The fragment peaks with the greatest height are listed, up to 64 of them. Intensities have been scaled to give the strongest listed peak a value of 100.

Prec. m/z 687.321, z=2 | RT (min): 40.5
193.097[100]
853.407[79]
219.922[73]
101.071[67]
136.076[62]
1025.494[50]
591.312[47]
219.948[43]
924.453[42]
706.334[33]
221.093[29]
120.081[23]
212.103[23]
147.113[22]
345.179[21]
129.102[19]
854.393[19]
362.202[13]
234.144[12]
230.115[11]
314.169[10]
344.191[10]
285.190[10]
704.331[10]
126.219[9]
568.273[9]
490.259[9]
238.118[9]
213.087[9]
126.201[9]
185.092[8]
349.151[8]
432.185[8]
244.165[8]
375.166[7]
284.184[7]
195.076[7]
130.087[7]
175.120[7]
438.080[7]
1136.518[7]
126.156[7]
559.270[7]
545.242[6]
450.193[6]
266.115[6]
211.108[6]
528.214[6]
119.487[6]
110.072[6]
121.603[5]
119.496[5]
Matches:
* GYQTAFDTQQSK (confidence 99%)
Intensity explained: 70% | Source protein: Voltage-dependent anion-selective channel (porin, Q94920) | Neutral mass: 1372.627 Da | Order not shown by the fragments: G1-Y2
Peak identities:
- y_1, 147.113
- y_2, 234.144
- y_3, 362.202
- y_4, 490.259
- y_5, 591.312
- y_6, 706.334
- y_7, 853.407
- y_8, 924.453
- y_9, 1025.494
- b_2, 221.093
- b_3, 349.151
- b_4, 450.193
- y_1-H2O, 129.102
- y_1-NH3, 130.087
- y_3-H2O, 344.191
- y_3-NH3, 345.179
- y_10-NH3, 1136.518
- y_10-H2O^2, 568.273
- b_4-H2O, 432.185
- a_2, 193.097
- QT-H2O internal, 212.103
- QT internal, 230.115
- imm(Q), 101.071
- imm(F), 120.081
- imm(Y), 136.076

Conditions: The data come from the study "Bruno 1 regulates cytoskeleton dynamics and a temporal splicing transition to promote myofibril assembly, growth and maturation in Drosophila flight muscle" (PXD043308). organism=Drosophila melanogaster. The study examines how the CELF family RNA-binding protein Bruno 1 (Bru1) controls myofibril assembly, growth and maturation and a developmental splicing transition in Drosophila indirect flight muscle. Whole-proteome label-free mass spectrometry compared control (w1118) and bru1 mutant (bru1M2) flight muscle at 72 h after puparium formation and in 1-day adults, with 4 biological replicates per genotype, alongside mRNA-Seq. Recorded for this sample: material: flight muscle. Protease: trypsin. Acquisition: HCD on Q Exactive HF.